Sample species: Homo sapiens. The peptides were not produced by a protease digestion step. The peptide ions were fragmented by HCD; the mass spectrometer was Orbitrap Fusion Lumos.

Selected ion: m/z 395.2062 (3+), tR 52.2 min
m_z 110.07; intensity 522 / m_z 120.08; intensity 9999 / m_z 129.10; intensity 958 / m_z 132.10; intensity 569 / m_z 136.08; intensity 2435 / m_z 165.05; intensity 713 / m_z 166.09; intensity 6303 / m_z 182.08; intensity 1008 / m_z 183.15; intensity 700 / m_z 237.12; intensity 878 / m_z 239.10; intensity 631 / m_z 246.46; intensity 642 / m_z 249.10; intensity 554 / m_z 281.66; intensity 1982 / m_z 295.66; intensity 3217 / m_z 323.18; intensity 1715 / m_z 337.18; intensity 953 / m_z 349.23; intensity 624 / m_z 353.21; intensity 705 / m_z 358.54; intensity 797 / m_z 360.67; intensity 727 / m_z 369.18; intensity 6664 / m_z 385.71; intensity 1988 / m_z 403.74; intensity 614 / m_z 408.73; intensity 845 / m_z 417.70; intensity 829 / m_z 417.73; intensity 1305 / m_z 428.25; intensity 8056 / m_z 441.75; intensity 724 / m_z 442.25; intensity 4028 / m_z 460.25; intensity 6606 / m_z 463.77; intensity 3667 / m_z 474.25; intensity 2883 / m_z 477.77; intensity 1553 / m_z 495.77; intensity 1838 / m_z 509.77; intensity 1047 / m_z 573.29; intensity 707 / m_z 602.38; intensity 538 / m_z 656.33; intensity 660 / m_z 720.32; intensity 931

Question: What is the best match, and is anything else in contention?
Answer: {"RRNYM(ox)PLAF": "99%"}

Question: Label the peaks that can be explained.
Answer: imm(F) at 120.08, imm(Y) at 136.08, y1 at 166.09, y2 at 237.12, b4 2+ at 295.66, b5-NH3 2+ at 360.67, b5 2+ at 369.18, b6 2+ at 417.70, b7 2+ at 474.25, b8 2+ at 509.77, b4-NH3 at 573.29, b5-NH3 at 720.32

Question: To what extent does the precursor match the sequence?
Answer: The calculated m/z comes out at 395.2062, for an error of 0.0 ppm.

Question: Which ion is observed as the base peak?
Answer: The ion imm(F) gives the peak at m/z 120.08; it corresponds to the immonium ion of phenylalanine.

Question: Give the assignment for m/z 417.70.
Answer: Identity of m/z 417.70: b6 2+ - the first 6 residues (RRNYMP), charge 2+.

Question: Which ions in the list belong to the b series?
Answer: b4, b5, b6, b7 and b8.